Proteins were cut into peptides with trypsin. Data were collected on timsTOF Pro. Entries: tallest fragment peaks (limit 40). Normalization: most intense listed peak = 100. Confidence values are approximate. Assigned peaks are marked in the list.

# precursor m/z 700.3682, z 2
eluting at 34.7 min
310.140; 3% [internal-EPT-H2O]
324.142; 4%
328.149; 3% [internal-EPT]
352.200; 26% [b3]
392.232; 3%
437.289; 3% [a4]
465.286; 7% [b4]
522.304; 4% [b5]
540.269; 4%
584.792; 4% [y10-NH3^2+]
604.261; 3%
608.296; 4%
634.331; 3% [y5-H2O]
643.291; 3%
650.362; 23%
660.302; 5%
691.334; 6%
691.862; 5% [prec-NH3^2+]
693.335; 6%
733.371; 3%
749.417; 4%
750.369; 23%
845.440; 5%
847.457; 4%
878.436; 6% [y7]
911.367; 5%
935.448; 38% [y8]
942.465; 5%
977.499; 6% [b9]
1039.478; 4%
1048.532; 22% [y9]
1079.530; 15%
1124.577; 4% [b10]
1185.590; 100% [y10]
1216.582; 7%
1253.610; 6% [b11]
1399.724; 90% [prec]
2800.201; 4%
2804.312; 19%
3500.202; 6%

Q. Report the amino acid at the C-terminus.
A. Lysine [K].

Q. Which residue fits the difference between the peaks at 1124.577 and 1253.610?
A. Between the peaks lies a gap of 129.033, matching glutamate (E), for which the residue mass is 129.043.

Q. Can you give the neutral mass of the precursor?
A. 1398.722 Da, calculated as (m/z − 1.00728) × 2.

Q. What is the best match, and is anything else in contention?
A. TIHLGEPTQFEK [98%]

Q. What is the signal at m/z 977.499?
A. m/z: 977.499 | Ion: b9 | Description: the first 9 residues (TIHLGEPTQ), charge 1+